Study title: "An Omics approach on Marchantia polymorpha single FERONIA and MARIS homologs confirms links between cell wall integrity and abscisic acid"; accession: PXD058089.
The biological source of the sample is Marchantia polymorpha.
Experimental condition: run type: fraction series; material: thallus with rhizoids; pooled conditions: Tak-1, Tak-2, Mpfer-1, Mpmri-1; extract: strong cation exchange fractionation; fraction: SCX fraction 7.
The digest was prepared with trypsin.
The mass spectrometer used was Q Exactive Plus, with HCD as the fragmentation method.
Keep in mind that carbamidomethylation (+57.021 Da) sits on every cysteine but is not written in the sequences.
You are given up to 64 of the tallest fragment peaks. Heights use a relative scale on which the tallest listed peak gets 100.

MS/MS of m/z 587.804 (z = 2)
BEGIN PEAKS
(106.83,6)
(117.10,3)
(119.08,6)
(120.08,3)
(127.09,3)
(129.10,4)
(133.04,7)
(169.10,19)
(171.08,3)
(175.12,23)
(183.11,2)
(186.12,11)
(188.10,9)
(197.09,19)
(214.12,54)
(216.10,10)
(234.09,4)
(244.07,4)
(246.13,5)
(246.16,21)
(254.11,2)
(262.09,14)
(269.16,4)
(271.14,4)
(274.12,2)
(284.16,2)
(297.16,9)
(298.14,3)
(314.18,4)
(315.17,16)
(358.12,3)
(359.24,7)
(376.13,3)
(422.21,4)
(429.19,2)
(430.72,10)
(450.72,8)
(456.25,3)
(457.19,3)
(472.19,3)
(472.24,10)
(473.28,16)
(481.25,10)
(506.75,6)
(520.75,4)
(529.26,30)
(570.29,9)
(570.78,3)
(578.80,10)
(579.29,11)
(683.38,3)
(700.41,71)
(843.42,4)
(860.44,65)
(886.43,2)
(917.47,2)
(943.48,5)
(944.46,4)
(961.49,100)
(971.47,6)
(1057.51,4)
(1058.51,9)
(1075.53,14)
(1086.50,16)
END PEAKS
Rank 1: VNTCLNNLAR
Conf.: 0.99
PTMs: only the fixed ones
Matched intensity: 82%
Cleavages seen: 8 of 9
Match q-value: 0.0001
Organism: Marchantia polymorpha
Measured neutral mass: 1173.593 Da
Fragment assignments:
133.04  imm. C(cam)
175.12  y1+
186.12  a2+
188.10  internal-NT-CO
197.09  b2-NH3+
214.12  b2+
216.10  internal-NT
234.09  internal-TC-CO
244.07  internal-TC-H2O
246.13  internal-CL-CO
246.16  y2+
262.09  internal-TC
274.12  internal-CL
297.16  b3-H2O+
298.14  b3-NH3+
315.17  b3+
358.12  internal-NTC-H2O
359.24  y3+
376.13  internal-NTC
422.21  y7-NH3++
430.72  y7++
456.25  y4-NH3+
457.19  b4-H2O+
472.24  y8-H2O++
473.28  y4+
481.25  y8++
529.26  y9-H2O++
578.80  prec-H2O++
579.29  prec-NH3++
683.38  y6-NH3+
700.41  y6+
843.42  y7-NH3+
860.44  y7+
943.48  y8-H2O+
944.46  y8-NH3+
961.49  y8+
1058.51  y9-NH3+
1075.53  y9+